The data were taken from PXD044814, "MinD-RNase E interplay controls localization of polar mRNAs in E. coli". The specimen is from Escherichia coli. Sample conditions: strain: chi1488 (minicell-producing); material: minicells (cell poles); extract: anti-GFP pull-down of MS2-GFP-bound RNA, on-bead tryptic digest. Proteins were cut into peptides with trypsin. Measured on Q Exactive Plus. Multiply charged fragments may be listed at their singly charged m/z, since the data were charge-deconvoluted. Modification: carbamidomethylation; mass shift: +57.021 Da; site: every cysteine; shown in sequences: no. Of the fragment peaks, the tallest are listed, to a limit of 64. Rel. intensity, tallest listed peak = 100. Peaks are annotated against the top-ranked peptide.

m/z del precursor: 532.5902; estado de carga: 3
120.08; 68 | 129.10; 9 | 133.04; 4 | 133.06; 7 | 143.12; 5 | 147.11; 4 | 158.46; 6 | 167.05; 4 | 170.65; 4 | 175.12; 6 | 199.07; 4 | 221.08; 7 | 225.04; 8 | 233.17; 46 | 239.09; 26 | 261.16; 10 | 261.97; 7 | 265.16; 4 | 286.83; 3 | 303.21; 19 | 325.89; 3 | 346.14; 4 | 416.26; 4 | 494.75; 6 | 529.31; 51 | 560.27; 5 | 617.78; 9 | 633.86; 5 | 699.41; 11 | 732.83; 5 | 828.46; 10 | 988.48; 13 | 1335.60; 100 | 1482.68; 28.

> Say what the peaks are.
120.08 → immonium F
133.04 → immonium C(cam)
175.12 → y(1)
233.17 → a(2)
261.16 → b(2)
265.16 → y(4)^2+
303.21 → y(2)
494.75 → y(8)^2+
529.31 → y(4)
560.27 → y(9)^2+
617.78 → y(10)^2+
699.41 → y(6)
732.83 → y(12)-H2O^2+
828.46 → y(7)
988.48 → y(8)
1335.60 → y(11)
1482.68 → y(12)

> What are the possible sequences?
LFTDMCEGLPEKR
Confidence: very strong, 99%